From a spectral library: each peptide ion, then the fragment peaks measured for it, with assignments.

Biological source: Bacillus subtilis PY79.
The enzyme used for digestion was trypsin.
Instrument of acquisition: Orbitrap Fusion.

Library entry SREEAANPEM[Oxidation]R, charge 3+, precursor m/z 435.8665
<pre>
100.09(20)
102.06(20) E immonium
112.09(21) R-NH3 immonium
115.09(24)
116.07(14)
141.07(24)
158.09(40) y_1-NH3
167.08(11)
168.07(25)
175.12(135) y_1
178.23(32)
185.09(18)
195.08(24)
199.11(70)
201.09(11)
209.10(16)
213.09(12)
227.10(57)
227.11(160) b_2-NH3
229.12(19)
233.62(34)
241.08(19)
241.13(54)
244.14(67) b_2
250.63(17)
251.12(12)
258.16(359) y_2-CH4SO
259.09(28)
259.26(19)
261.62(26)
273.14(21)
305.62(13)
307.09(62)
312.12(18) internal EEA-H2O
318.14(15)
322.16(115) y_2
330.13(17) internal EEA
345.19(38) a_3
352.16(23)
356.16(82) b_3-NH3
369.19(180)
370.17(16)
371.17(31)
373.18(98) b_3
387.20(268) y_3-CH4SO
395.24(12)
397.18(15) internal REE-H2O
398.17(16)
398.22(14)
415.19(11) internal REE
431.20(11)
433.19(50) y_3-H2O
448.23(54)
451.20(87) y_3
457.23(33)
466.24(30)
467.19(18)
467.23(93)
474.23(259) a_4
484.22(23) b_4-H2O
484.25(999) y_4-CH4SO
485.20(47) b_4-NH3
501.24(15)
502.23(788) b_4
511.22(16)
512.23(18)
527.26(43)
528.24(63)
530.24(37) y_4-H2O
537.24(11)
538.22(12)
539.26(13)
545.27(303) a_5
546.23(43)
548.25(456) y_4
553.27(48)
555.25(45) b_5-H2O
556.24(29) b_5-NH3
564.25(164)
572.28(17)
573.26(603) b_5
581.27(30)
590.29(31)
598.30(118) y_5-CH4SO
609.26(109)
616.31(452) a_6
619.27(26)
626.29(18) b_6-H2O
628.24(70)
642.29(23)
644.30(320) b_6
661.33(106)
669.33(19) y_6-CH4SO
673.26(27)
713.32(39)
729.49(122)
730.35(65) a_7
755.47(77)
758.35(182) b_7
772.50(67)
</pre>
P(correct): 99%